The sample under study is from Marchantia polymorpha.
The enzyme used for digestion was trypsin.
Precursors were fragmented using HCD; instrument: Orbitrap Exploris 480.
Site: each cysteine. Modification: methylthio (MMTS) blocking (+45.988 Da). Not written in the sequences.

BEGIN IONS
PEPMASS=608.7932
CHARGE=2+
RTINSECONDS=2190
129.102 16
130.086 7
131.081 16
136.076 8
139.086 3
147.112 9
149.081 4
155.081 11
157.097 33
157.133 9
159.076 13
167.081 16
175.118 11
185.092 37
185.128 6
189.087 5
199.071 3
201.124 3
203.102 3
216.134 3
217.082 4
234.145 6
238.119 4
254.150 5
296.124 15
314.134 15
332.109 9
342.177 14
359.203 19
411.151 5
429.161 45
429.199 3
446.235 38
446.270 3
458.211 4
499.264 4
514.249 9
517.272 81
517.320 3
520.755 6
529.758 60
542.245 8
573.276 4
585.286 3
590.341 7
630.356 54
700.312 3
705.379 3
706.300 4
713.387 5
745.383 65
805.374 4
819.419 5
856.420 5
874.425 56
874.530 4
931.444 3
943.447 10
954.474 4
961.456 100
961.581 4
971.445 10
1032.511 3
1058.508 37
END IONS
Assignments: {"y1 +R": 175.118, "y3 +PS": 359.203, "y4 +S": 446.235, "y5 +A": 517.272, "y6 +I": 630.356, "y7 +D": 745.383, "y8 +E": 874.425, "y9 +S": 961.456, "y10 +P": 1058.508, "y10^2": 529.758, "y11^2 +S": 573.276, "b2 +AS": 159.076, "b7": 700.312, "y3-NH3": 342.177, "y5-H2O": 499.264, "y8-H2O": 856.420, "y8-NH3^2": 429.199, "y9-H2O": 943.447, "y10-H2O^2": 520.755, "b3-H2O": 238.119, "a2": 131.081, "int. SP-CO": 157.097, "int. IA-CO": 157.133, "int. SP-H2O": 167.081, "int. SP": 185.092, "int. IA": 185.128, "int. SE-CO": 189.087, "int. SE-H2O": 199.071, "int. SE": 217.082, "int. PSE-H2O": 296.124, "int. PSE": 314.134, "int. SED": 332.109, "int. PSED": 429.161, "int. PSEDI": 542.245}
Sequences that fit:
#1 ASPSEDIASPSR (confidence 99%)
Elemental formula: C49H81N15O21 | Calculated mass: 1215.5731 Da | Precursor mass error: -1.1 ppm | Backbone bonds with an ion: 10 of 11 | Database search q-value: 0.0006 | Neutral mass: 1215.572 Da